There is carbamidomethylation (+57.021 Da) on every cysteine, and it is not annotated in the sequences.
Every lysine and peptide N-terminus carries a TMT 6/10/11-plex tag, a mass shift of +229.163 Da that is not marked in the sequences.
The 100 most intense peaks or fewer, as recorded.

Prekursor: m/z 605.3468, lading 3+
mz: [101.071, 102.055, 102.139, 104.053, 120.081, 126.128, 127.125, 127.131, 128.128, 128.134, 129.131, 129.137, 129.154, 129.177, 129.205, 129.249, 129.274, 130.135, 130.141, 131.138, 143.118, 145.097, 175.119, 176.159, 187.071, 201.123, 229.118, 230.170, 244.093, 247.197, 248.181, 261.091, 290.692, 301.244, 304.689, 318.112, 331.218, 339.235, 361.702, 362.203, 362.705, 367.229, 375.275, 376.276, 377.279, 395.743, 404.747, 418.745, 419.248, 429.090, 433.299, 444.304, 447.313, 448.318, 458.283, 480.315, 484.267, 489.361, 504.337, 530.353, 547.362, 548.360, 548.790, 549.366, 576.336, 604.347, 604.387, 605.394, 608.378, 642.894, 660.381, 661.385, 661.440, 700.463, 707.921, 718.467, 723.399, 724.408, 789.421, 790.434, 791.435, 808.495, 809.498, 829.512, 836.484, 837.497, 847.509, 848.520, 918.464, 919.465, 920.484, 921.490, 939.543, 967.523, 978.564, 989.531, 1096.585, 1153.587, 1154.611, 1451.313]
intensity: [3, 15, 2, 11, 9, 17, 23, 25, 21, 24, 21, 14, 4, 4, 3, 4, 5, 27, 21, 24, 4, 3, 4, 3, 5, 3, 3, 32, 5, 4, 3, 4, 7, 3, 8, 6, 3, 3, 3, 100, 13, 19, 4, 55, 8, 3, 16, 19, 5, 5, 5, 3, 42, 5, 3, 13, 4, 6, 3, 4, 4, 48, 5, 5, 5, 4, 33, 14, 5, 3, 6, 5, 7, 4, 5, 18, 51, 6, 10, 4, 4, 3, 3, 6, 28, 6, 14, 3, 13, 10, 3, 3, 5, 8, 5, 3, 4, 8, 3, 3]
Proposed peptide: HLQDLMEGLTAK
Est. probability: 99%
Could also be: nothing close
Molecular formula: C74[13C]8H138N18[15N]2O23S
Calculated mass: 1813.0173 Da
Precursor mass error: +0.7 ppm
Explained intensity: 74%
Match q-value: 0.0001
Order not fixed by the main ion series: none
Peak labels: y1 +K = 376.276, y2 +A = 447.313, y3 +T = 548.360, y4 +L = 661.440, y5 +G = 718.467, y6 +E = 847.509, b1 +H = 367.229, b2 +L = 480.315, b3 +Q = 608.378, b3^2 = 304.689, b4 +D = 723.399, b4^2 = 362.203, b5 +L = 836.484, b5^2 = 418.745, b6 +M = 967.523, b6^2 = 484.267, b7^2 +E = 548.790, b8 +G = 1153.587, y3-H2O = 530.353, y5-H2O = 700.463, a1 = 339.235, int EG = 187.071, int DL-CO = 201.123, int DL = 229.118, int QD = 244.093, int ME = 261.091, int MEG = 318.112, Imm-Q = 101.071, Imm-E = 102.055, Imm-M = 104.053, whole tag = 230.170, reporter ion = 126.128, reporter ion = 127.125, reporter ion = 127.131, reporter ion = 128.128, reporter ion = 128.134, reporter ion = 129.131, reporter ion = 129.137, reporter ion = 130.135, reporter ion = 130.141, reporter ion = 131.138, b4^2 M+1 = 362.705, y1 M+1 = 377.279, b5^2 M+1 = 419.248, y2 M+1 = 448.318, y3 M+1 = 549.366, b4 M+1 = 724.408, y6 M+1 = 848.520

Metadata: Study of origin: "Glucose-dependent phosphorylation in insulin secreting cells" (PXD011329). The specimen is from Rattus norvegicus. Recorded for this sample: strain: INS-1E; material: cell lysate; medium: Krebs-Ringer bicarbonate HEPES buffer; multiplexed conditions: high glucose 16.7 mM and low glucose 2.5 mM at 5, 30 and 60 min. Digestion: trypsin. The mass spectrometer used for acquisition was LTQ Orbitrap Elite.